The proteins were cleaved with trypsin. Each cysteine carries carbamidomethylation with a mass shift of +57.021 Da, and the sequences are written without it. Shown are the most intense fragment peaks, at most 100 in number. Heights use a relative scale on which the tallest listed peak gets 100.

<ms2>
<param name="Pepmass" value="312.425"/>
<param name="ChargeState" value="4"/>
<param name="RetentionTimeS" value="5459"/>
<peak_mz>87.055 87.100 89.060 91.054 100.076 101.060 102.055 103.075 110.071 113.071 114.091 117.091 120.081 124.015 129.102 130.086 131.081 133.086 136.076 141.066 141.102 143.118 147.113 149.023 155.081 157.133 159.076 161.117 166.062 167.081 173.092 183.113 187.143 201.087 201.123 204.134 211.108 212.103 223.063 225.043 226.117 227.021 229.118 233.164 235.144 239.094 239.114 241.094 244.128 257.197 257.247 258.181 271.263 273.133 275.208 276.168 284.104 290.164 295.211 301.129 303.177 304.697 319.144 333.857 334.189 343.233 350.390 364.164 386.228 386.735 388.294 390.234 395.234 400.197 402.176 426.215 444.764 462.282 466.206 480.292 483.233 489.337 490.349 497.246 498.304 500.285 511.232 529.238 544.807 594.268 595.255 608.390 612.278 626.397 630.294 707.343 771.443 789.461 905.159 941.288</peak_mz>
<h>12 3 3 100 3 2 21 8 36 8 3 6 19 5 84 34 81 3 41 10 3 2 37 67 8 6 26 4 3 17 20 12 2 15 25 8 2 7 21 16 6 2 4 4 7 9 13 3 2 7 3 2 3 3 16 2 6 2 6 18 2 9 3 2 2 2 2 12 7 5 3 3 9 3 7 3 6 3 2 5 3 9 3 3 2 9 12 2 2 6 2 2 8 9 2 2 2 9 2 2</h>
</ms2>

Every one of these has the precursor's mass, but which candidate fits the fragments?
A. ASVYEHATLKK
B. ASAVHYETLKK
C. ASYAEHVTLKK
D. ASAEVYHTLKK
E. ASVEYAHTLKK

D

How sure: secure
Marked peaks:
ion	m/z
y1-H2O	129.102
a2	131.081
Y immonium	136.076
y1	147.113
H immonium	110.071
y1-NH3	130.086
b2	159.076
E immonium	102.055
y2	275.208
b2-H2O	141.066
y5	626.397
y6 2+	395.234
y8-H2O 2+	500.285
y6	789.461
y4	489.337
y5-H2O 2+	304.697
y2-H2O	257.197
YHT internal	402.176
b3-H2O	212.103
y6-H2O 2+	386.228
y7 2+	444.764
HTLK internal	480.292
VYH internal	400.197
y3	388.294
TLK internal	343.233
y9 2+	544.807
y5-H2O	608.390
y2-NH3	258.181
EVYH internal	529.238